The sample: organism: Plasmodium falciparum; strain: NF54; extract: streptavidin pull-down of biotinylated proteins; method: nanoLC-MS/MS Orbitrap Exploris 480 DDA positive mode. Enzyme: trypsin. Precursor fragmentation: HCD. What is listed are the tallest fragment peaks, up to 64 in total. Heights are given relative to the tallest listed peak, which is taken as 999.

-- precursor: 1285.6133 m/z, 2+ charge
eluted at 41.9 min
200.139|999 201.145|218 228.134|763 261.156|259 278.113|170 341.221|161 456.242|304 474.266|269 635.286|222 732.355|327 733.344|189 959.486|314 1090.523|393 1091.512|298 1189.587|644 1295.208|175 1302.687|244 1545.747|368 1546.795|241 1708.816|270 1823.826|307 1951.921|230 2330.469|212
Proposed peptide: NIIDYENYDQIVMNIEENVNK
Confidence in the match: 0.99
PTMs: none
Calculated mass: 2569.2006 Da
Mass error: +4.4 ppm
Matched intensity: 75%
Bond coverage: 13 of 20
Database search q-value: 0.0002
Observed mass: 2569.212 Da
Marked peaks: 261.156 = y2; 474.266 = y4; 732.355 = y6; 959.486 = y8; 1090.523 = y9; 1189.587 = y10; 1302.687 = y11; 1545.747 = y13; 1708.816 = y14; 1951.921 = y16; 228.134 = b2; 341.221 = b3; 456.242 = b4; 200.139 = a2; 278.113 = int. NY